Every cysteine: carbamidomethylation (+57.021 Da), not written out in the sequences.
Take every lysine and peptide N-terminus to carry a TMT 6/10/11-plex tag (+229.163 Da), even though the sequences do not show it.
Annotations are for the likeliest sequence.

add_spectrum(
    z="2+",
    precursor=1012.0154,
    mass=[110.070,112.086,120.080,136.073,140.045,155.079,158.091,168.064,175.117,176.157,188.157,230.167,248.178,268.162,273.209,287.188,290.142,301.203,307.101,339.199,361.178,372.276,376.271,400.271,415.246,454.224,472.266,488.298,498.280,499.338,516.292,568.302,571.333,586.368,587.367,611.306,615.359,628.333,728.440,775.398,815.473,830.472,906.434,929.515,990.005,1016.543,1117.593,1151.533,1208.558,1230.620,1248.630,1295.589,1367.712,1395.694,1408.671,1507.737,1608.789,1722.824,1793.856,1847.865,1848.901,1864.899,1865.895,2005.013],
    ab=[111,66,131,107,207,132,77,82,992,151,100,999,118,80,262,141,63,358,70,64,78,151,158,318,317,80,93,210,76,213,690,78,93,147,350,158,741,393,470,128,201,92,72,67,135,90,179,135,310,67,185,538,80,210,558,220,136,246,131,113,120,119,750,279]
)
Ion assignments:
y1 +R 175.117
y2 +D 290.142
y3 +A 361.178
y6 +PGI 628.333
y7 +F 775.398
y8 +M 906.434
y11 +GST 1151.533
y12 +G 1208.558
y13 +S 1295.589
y14 +L 1408.671
y15 +V 1507.737
y16 +T 1608.789
y17 +N 1722.824
b1 +A 301.203
b2 +N 415.246
b3 +T 516.292
b4 +V 615.359
b5 +L 728.440
b6 +S 815.473
b8 +GG 929.515
b9 +S 1016.543
b10 +T 1117.593
b11 +M 1248.630
b12 +F 1395.694
b17 1848.901
y1-17 158.091
y6-17 611.306
b3-18 498.280
b11-18 1230.620
a1 273.209
a3 488.298
a4 587.367
int. PG 155.079
int. PGI 268.162
int. PGIA 339.199
int. PGIAD 454.224
immonium R-17 112.086
immonium F 120.080
intact tag 230.167
First choice: ANTVLSGGSTMFPGIADR
Confidence in the match: very high
Competing matches: -
Modified residues: only the fixed ones
Formula: C84[13C]4H144N23[15N]O28S
Share of listed intensity explained: 72%
Source protein: Actin (NEMVEDRAFT_v1g169611, A7SEB1)
Location: 295-312
Species: Nematostella vectensis
Neutral mass: 2022.016 Da
Residues the ladder does not order: P13-I15

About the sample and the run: The sample was prepared from Nematostella vectensis. Recorded for this sample: material: decellularized mesoglea (extracellular matrix). The protease used was trypsin. The measurements were made on Q Exactive.